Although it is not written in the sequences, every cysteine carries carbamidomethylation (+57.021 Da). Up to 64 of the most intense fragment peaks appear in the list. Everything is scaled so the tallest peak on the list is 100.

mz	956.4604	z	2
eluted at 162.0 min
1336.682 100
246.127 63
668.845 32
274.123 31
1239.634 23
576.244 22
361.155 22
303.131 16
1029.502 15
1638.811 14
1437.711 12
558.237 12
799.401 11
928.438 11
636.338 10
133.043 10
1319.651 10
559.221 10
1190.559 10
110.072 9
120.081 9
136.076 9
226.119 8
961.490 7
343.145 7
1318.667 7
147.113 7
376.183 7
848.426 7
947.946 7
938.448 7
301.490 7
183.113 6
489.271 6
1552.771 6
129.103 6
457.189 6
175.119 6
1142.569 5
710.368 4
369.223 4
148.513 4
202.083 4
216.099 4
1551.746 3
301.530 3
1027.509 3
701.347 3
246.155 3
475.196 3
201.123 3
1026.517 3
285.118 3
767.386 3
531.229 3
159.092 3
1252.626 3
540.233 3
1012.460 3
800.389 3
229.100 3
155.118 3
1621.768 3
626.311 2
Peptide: CLSNTPPLTEYFLNDK (prob. 99%)
Precursor error: -1.1 ppm
Intensity explained: 83%
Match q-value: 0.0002
Precursor neutral mass: 1910.906 Da
Peak labels:
y1: 147.11
y3: 376.18
y4: 489.27
y5: 636.34
y6: 799.40
y7: 928.44
y8: 1029.50
y9: 1142.57
y10: 1239.63
y11: 1336.68
y11^2: 668.85
y12: 1437.71
y13: 1551.75
y14: 1638.81
b2: 274.12
b3: 361.16
b4: 475.20
b5: 576.24
y1-H2O: 129.10
y8-NH3: 1012.46
y11-H2O: 1318.67
y11-NH3: 1319.65
y12-H2O^2: 710.37
y13-H2O^2: 767.39
y14-NH3: 1621.77
b3-H2O: 343.15
b4-H2O: 457.19
b5-H2O: 558.24
b5-NH3: 559.22
a1: 133.04
a2: 246.13
precursor-NH3^2: 947.95
int(LS-H2O): 183.11
int(LS): 201.12
int(SN): 202.08
int(NT): 216.10
int(SNT-H2O): 285.12
int(SNT): 303.13
imm. F: 120.08
imm. Y: 136.08

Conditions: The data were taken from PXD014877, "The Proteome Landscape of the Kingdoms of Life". Experimental condition: organism: Gallus gallus; fraction: high-pH fraction 7. Protease: trypsin. Mass spectrometer: Q Exactive. Fragmentation method: HCD.